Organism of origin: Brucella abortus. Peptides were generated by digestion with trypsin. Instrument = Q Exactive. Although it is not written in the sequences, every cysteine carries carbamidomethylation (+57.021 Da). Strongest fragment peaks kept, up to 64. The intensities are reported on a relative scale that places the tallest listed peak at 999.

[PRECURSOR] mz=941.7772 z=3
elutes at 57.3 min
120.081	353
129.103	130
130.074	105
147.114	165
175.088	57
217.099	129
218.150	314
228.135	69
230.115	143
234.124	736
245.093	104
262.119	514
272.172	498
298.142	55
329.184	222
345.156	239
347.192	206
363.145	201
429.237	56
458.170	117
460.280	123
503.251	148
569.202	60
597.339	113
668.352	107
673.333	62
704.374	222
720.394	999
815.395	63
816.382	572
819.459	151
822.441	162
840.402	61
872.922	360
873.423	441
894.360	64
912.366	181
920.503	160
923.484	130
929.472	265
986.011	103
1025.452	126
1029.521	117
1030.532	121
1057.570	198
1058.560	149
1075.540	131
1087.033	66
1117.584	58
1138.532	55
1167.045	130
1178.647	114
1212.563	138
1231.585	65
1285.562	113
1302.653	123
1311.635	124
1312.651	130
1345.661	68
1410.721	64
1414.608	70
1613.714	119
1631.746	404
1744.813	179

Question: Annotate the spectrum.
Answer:
120.081	Imm-F
129.103	y1-H2O
147.114	y1
218.150	y2
230.115	int TQ
234.124	a2
245.093	b2-NH3
262.119	b2
329.184	y3-H2O
345.156	b3-H2O
347.192	y3
429.237	int DSLL
460.280	y4
503.251	int PYIE
673.333	y12(2+)
720.394	y6
816.382	y15(2+)
819.459	y7
872.922	y16(2+)
873.423	y16(2+) 13C
920.503	y8
929.472	y17(2+)
986.011	y18(2+)
1029.521	y19(2+)
1057.570	y9
1087.033	y20(2+)
1167.045	y21(2+)
1231.585	b11-H2O
1345.661	y12
1613.714	y15-H2O
1631.746	y15
1744.813	y16

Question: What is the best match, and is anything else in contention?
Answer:
#1 NFTQCDSLLIGNDCGAHTVPYIEAK: high, 99%

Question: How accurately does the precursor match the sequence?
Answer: The calculated value is m/z 941.7741, and the resulting error is +3.3 ppm.

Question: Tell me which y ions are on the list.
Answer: y1, y2, y3, y4, y6, y7, y8, y9, y12, y15, y16, y17, y18, y19, y20 and y21.

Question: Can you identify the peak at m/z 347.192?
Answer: m/z 347.192 is due to y3, that is, the last 3 residues (EAK), charge 1+.

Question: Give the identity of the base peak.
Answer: m/z 720.394: y6, the last 6 residues (PYIEAK), charge 1+.